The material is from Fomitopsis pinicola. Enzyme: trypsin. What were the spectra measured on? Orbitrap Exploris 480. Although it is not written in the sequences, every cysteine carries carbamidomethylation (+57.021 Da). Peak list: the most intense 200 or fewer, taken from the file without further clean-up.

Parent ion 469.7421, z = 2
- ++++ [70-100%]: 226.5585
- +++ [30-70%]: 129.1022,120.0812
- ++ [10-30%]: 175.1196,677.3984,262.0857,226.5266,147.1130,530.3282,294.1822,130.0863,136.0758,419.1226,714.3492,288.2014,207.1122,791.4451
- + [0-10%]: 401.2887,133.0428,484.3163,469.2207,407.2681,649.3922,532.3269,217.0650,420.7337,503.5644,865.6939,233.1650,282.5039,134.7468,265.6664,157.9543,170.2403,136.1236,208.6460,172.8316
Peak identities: imm(F) at 120.0812; y1 at 175.1196; y5 at 677.3984; b2 at 262.0857; y4 at 530.3282; y2 at 288.2014; y6 at 791.4451; y3 at 401.2887; y4 2+ at 265.6664
Best candidate: M[Oxidation]NFEIIR (confidence 0.99)
Precursor error: +0.5 ppm
Intensity explained: 30%
Bond coverage: 6 of 6
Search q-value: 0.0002
Precursor neutral mass: 937.470 Da
Order not fixed by the main ion series: none